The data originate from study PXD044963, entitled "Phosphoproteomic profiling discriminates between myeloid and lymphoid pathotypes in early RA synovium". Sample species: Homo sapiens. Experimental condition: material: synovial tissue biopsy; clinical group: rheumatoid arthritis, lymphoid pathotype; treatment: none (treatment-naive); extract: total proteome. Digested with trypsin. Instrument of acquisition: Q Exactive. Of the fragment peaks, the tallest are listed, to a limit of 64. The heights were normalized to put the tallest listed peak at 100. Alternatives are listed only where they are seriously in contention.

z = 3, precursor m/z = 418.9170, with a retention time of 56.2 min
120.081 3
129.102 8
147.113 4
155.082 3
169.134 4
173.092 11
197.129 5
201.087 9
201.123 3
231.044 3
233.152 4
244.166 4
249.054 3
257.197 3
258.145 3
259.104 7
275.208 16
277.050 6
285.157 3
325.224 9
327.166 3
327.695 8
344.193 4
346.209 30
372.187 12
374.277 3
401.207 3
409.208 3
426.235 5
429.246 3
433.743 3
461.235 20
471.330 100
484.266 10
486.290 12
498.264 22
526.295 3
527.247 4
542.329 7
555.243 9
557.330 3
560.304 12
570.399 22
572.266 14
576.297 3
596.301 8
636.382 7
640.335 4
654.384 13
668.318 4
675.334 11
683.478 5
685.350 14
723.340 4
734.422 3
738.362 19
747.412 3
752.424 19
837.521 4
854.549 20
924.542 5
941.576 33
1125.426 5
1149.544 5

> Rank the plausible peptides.
AELSGNLVPVKK (near certain, 99%)

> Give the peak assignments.
129.102  y1-18
147.113  y1
169.134  internal VP-28
173.092  a2
197.129  internal VP
201.087  b2
201.123  internal LS
257.197  y2-18
258.145  internal LSG
259.104  internal SGN
275.208  y2
285.157  internal GNL
325.224  internal PVK
372.187  internal LSGN
374.277  y3
401.207  b4
471.330  y4
555.243  b6-17
570.399  y5
572.266  b6
668.318  b7-17
683.478  y6
685.350  b7
837.521  y8-17
854.549  y8
924.542  y9-17
941.576  y9

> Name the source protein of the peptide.
Ankyrin-1 (ANK1, P16157), residues 1295 to 1306.

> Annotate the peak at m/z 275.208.
At m/z 275.208: y2, corresponding to the last 2 residues (KK), charge 1+.

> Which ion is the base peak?
It is y4 at m/z 471.330: the last 4 residues (PVKK), charge 1+.

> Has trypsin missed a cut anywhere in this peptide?
Missed cleavages: 1; C-terminal to K11.